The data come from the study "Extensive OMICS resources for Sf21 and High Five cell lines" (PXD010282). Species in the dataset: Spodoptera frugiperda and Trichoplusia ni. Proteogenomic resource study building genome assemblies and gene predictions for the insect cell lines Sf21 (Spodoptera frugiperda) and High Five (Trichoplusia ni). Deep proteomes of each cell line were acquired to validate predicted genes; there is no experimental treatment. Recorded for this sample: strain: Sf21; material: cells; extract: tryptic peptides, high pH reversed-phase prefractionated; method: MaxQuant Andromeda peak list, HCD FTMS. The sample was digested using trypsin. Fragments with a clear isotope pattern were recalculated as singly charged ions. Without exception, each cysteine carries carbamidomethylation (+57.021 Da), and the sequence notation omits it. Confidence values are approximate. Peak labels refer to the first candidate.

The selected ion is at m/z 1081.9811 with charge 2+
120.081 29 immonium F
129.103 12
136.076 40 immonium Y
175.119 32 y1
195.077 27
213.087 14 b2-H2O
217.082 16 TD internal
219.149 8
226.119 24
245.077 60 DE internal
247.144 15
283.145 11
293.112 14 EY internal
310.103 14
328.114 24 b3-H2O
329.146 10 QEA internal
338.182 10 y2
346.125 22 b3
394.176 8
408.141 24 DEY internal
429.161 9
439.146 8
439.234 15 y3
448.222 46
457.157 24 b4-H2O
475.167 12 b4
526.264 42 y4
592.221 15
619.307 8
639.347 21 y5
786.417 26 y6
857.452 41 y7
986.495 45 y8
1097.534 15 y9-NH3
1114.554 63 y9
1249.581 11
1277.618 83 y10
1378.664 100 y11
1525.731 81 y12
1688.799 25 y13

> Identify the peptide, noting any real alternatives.
ETDEYFTYQEAFLSTYR, firm

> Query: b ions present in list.
b3 and b4.

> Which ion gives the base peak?
The peak at m/z 1378.664 is the ion y11, which here means the last 11 residues (TYQEAFLSTYR), charge 1+.

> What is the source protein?
CRK SH3-binding GNRP (LOC118262263, A0A9R0DUN0, Spodoptera frugiperda), residues 1001 to 1017.

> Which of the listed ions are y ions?
y1, y2, y3, y4, y5, y6, y7, y8, y9, y10, y11, y12 and y13.